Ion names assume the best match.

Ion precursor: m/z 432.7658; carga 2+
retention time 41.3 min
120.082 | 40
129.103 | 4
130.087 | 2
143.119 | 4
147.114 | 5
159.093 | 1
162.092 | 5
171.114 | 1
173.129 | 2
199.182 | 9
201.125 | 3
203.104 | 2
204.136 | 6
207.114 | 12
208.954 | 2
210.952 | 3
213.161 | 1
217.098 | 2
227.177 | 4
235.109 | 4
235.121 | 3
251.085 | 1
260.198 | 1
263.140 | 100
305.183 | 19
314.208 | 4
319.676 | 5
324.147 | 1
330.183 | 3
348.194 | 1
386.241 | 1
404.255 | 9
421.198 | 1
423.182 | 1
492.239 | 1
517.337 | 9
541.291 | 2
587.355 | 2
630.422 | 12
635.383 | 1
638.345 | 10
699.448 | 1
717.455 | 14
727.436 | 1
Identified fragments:
* 147.114 = y1
* 204.136 = y2
* 305.183 = y3
* 404.255 = y4
* 517.337 = y5
* 630.422 = y6
* 717.455 = y7
* 235.109 = b2
* 348.194 = b3
* 129.103 = y1-H2O
* 130.087 = y1-NH3
* 386.241 = y4-H2O
* 699.448 = y7-H2O
* 217.098 = b2-H2O
* 330.183 = b3-H2O
* 207.114 = a2
* 173.129 = internal SL-CO
* 199.182 = internal LL-CO
* 201.125 = internal SL
* 213.161 = internal LV
* 227.177 = internal LL
* 314.208 = internal SLL
* 120.082 = immonium F
First choice: FSLLVTGK
Assignment confidence: high
Bond coverage: 7 of 7

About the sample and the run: Taxon: Homo sapiens. Fragmentation used: HCD.